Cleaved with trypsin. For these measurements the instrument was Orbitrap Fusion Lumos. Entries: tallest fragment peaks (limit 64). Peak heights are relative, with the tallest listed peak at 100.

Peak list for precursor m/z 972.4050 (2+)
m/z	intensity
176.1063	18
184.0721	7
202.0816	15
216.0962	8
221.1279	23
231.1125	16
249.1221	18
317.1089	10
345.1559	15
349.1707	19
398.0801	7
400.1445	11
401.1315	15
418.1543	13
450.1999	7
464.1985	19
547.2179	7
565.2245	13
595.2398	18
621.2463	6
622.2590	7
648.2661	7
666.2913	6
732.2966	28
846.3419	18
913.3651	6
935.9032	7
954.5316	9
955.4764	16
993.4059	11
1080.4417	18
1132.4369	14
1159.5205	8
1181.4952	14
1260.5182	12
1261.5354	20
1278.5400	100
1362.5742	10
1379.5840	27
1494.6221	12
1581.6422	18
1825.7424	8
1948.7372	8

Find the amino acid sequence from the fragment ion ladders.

With m/z 972.4050 and charge 2+, the precursor has a neutral mass of 1942.795 Da.

y series, C-terminal end first, starting from the mass of water plus a proton (19.018):
y? 349.1707: +330.1529 = an open gap
y? 464.1985: +115.0278 = D
y? 595.2398: +131.0413 = M
y? 732.2966: +137.0568 = H
y? 846.3419: +114.0453 = N
y? 993.4059: +147.0640 = F
y? 1080.4417: +87.0358 = S
y? 1181.4952: +101.0535 = T
y? 1278.5400: +97.0448 = P
y? 1379.5840: +101.0440 = T
y? 1494.6221: +115.0381 = D
y? 1581.6422: +87.0201 = S
Between the last y ion and the whole peptide (MH+): 362.16 = an open gap

b ions, from the N-terminus, starting at a proton (1.007):
b2 249.1221: +248.1148 = a gap consistent with F + T
b4 450.1999: +201.0778 = a gap consistent with N + S
b5 565.2245: +115.0246 = D

The complement of y 1581.6422 lies 114.05 from b 249.1221: N

Together the steps give <248.1148>NSDTPTSFNHMD<330.1529>, with each open stretch written as its mass.

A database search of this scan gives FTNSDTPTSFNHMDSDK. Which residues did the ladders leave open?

248.1148: FT, 248.116 by calculation
330.1529: SDK, 330.154 by calculation
Total: 1942.800 Da calculated, 1942.795 Da from the precursor.

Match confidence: confident
Peak annotations: y11 at 1278.54 | y6 at 732.30 | y12 at 1379.58 | a2 at 221.13 | y4 at 464.20 | y3 at 349.17 | y7 at 846.34 | y5 at 595.24 | b2 at 249.12 | y9 at 1080.44 | y14 at 1581.64 | b2-H2O at 231.11 | b3-H2O at 345.16 | internal NS at 202.08 | y10 at 1181.50 | b5 at 565.22 | internal TNSD at 418.15 | y11-H2O at 1260.52 | y13 at 1494.62 | y8 at 993.41 | y12-NH3 at 1362.57 | internal NSD at 317.11 | internal TN at 216.10 | b6-H2O at 648.27 | internal NS-H2O at 184.07 | b5-H2O at 547.22 | b4 at 450.20 | b12-H2O²⁺ at 666.29